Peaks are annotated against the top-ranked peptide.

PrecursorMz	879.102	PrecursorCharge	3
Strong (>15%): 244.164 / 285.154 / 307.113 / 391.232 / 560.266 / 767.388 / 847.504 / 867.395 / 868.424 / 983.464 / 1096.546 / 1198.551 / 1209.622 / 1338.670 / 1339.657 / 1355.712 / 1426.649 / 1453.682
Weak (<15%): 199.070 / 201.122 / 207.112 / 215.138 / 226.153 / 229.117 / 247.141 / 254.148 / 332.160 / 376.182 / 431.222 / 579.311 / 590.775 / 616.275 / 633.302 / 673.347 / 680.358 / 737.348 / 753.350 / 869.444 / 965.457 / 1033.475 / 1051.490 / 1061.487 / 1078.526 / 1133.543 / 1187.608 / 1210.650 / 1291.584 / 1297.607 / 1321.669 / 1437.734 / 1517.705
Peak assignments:
mz,ion
244.164,y2 +PK
391.232,y3 +F
579.311,y5 +TS
680.358,y6 +T
767.388,y7 +S
983.464,y9 +DT
1096.546,y10 +L
1209.622,y11 +I
1338.670,y12 +E
1437.734,y13 +V
753.350,b6
867.395,b7 +N
1051.490,b9 +PS
1198.551,b10 +F
1297.607,b11 +V
1426.649,b12 +E
226.153,y2-H2O
965.457,y9-H2O
1078.526,y10-H2O
1033.475,b9-H2O
590.775,b10-H2O++
207.112,a2
201.122,int. VE-CO
229.117,int. VE
247.141,int. FV
332.160,int. PSF
376.182,int. FVE
560.266,int. PSFVE
673.347,int. PSFVEI
Assignment: AYKNEFNPSFVEILDTSTTSFPK 99%
Theoretical neutral mass: 2634.2853 Da | Intensity explained: 56% | Bonds covered: 13 of 22 | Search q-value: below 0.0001 | Species: Saccharomyces cerevisiae | Precursor neutral mass: 2634.284 Da

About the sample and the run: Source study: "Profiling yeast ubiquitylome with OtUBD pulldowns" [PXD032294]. Source organism: Saccharomyces cerevisiae. The sample: material: whole cell lysate, affinity pulldown eluate; medium: YPD; time: mid-exponential phase. Proteins were proteolysed with trypsin. The measurements were made on Q Exactive.